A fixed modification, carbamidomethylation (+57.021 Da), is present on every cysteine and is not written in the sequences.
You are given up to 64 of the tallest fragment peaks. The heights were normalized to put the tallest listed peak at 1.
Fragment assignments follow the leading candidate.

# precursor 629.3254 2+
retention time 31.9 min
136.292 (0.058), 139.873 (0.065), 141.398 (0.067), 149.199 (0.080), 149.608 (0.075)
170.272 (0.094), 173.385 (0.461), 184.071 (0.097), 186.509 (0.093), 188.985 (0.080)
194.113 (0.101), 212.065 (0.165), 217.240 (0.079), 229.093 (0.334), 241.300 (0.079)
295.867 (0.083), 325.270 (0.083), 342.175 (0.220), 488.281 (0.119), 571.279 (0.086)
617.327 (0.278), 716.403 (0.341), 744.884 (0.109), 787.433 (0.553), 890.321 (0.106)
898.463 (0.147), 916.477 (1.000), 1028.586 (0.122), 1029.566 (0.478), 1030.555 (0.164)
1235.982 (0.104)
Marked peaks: {"488.28": "y4", "617.33": "y5", "716.40": "y6", "787.43": "y7", "916.48": "y8", "1029.57": "y9", "229.09": "b2", "342.18": "b3", "898.46": "y8-H2O", "212.07": "b2-NH3"}
Ranked matches: {"NNLEAVEEIAR": 0.99}
PTMs: none
Precursor error: +0.1 ppm
Intensity explained: 61%
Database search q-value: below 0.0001
Source protein: Ribonuclease G (rng, A0A0D8FY37)
Taxon: Ferrimicrobium acidiphilum
Observed mass: 1256.636 Da

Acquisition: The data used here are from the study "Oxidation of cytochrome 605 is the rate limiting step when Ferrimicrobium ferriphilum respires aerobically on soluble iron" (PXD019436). Organism(s): Ferrimicrobium acidiphilum DSM 19497. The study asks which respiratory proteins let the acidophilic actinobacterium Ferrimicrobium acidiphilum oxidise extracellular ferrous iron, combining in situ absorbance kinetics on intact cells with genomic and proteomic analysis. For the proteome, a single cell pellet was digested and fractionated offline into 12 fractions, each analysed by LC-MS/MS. Sample details: strain: DSM 19497; material: cells. Peptides were generated by digestion with trypsin. Recorded with HCD fragmentation (instrument: Orbitrap Fusion).